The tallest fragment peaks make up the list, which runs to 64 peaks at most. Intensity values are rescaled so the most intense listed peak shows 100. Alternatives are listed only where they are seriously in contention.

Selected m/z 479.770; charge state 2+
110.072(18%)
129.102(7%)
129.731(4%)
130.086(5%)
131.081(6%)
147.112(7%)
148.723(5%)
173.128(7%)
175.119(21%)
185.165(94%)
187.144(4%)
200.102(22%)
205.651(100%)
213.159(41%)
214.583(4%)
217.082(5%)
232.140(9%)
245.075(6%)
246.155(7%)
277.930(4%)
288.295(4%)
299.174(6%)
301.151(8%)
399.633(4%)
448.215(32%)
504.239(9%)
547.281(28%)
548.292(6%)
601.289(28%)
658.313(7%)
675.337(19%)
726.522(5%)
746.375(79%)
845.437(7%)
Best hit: LVAQVSEGR
Assignment confidence: 99%
PTMs: none; Bonds covered: 7 of 8; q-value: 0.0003; Protein match: Homoserine dehydrogenase (PFDSM3638_05530, A0A5C0XSD3); Position in protein: 248-256
Fragment assignments: 175.119 (y1) | 185.165 (a2) | 200.102 (int. AQ) | 213.159 (b2) | 217.082 (int. SE) | 232.140 (y2) | 448.215 (y4) | 547.281 (y5) | 658.313 (y6-NH3) | 675.337 (y6) | 746.375 (y7) | 845.437 (y8)

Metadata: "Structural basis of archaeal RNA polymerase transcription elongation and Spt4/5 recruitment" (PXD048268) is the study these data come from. The sample is from Pyrococcus furiosus. Recorded for this sample: material: His-tag affinity eluate from cell lysate; genotype: His-tagged rpoD (RNA polymerase subunit D); treatment: pulldown bait: His-tagged RNA polymerase; time: 12 hours growth; medium: half-strength SME with yeast extract, peptone, pyruvate; setting: 95 °C, anaerobic. Proteins were cut into peptides with trypsin. The mass spectrometer was Q Exactive HF.